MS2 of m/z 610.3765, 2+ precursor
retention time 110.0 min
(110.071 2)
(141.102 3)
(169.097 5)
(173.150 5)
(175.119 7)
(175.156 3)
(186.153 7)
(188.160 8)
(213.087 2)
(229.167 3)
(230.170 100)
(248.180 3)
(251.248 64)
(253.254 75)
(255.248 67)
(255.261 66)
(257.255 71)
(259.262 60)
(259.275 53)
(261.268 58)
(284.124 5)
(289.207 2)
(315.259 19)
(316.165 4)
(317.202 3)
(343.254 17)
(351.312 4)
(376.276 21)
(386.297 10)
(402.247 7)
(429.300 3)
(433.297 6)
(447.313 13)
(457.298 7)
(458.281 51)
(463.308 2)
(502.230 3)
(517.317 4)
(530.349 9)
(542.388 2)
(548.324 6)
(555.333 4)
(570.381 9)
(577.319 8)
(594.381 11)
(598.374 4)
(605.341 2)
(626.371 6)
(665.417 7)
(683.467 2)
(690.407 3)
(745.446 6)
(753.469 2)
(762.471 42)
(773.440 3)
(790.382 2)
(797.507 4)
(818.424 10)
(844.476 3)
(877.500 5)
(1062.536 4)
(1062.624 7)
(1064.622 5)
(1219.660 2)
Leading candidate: (tmt)-LDPAFAK(tmt) (confidence 99%)
Modified residues: a TMT 6/10/11-plex tag on the N-terminus and a TMT 6/10/11-plex tag on K7
Molecular formula: C52[13C]8H96N10[15N]2O14
Monoisotopic mass: 1218.7378 Da
Precursor error: +0.5 ppm
Share of listed intensity explained: 32%
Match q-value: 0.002
Precursor neutral mass: 1218.738 Da
Order taken from the database: none
Fragment matches:
230.170 → whole tag
284.124 → int(DPA)
315.259 → a1
316.165 → int(PAF)
343.254 → b1
376.276 → y1
429.300 → y2-H2O
447.313 → y2
458.281 → b2
555.333 → b3
594.381 → y3
598.374 → a4
626.371 → b4
665.417 → y4
745.446 → y5-NH3
762.471 → y5
773.440 → b5
844.476 → b6
877.500 → y6

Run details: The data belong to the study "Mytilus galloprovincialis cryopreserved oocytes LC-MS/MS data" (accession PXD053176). Species sampled: Mytilus galloprovincialis. Conditions of this sample: material: oocytes; multiplexed conditions: seawater control, DMSO 1.5 M, ethylene glycol 1.5 M, each cryoprotectant with flash freezing or monitored slow freezing; fraction: 6. Peptides were generated by digestion with trypsin. Instrument for these spectra: LTQ Orbitrap Elite.